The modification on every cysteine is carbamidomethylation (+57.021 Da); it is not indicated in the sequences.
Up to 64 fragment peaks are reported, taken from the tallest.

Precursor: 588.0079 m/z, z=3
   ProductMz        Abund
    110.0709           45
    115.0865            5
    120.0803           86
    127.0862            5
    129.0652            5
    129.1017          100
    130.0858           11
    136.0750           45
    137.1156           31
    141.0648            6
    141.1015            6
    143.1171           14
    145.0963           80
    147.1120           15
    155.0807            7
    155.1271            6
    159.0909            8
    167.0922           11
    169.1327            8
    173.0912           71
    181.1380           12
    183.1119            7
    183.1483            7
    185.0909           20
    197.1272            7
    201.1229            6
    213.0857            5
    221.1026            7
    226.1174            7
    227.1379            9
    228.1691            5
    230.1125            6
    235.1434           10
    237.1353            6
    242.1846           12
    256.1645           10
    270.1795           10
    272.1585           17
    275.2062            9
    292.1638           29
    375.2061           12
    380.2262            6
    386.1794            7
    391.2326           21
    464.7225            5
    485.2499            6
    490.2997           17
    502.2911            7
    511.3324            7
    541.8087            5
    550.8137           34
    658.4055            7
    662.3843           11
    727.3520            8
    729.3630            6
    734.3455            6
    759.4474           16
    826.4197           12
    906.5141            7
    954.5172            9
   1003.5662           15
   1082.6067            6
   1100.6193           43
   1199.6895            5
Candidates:
1. TAVYKVPPFTFHVKK, secure, 99%
Mods: none; Formula: C87H132N20O19; Mass error: +2.3 ppm; Share of listed intensity explained: 70%; Bond coverage: 10 of 14; Protein match: Caveolae-associated protein 1 (CAVIN1, Q6NZI2); Measured neutral mass: 1761.002 Da
Peak identities: 129.1017 y1-H2O+, 120.0803 imm. F, 145.0963 a2+, 173.0912 b2+, 136.0750 imm. Y, 110.0709 imm. H, 1100.6193 y9+, 550.8137 y9++, 292.1638 internal-YK, 391.2326 internal-VYK, 272.1585 b3+, 490.2997 internal-VYKV, 147.1120 y1+, 662.3843 b6+, 130.0858 y1-NH3+, 275.2062 y2+, 727.3520 internal-PPFTFH, 169.1327 internal-VP-CO, 155.0807 b2-H2O+, 386.1794 internal-TFH, 906.5141 y7+, 511.3324 y4+, 658.4055 y5+, 197.1272 internal-VP, 380.2262 b7++, 485.2499 internal-TFHV, 237.1353 internal-HV, 1082.6067 y9-H2O+, 541.8087 y9-H2O++, 1199.6895 y10+, 228.1691 internal-KV

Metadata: Source organism: Homo sapiens. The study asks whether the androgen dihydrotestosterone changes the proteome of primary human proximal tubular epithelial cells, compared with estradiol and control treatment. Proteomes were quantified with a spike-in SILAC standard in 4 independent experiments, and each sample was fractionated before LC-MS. Recorded for this sample: material: primary proximal tubular epithelial cells; method: SILAC spike-in (heavy reference), Q Exactive. Note that fragmentation was by HCD.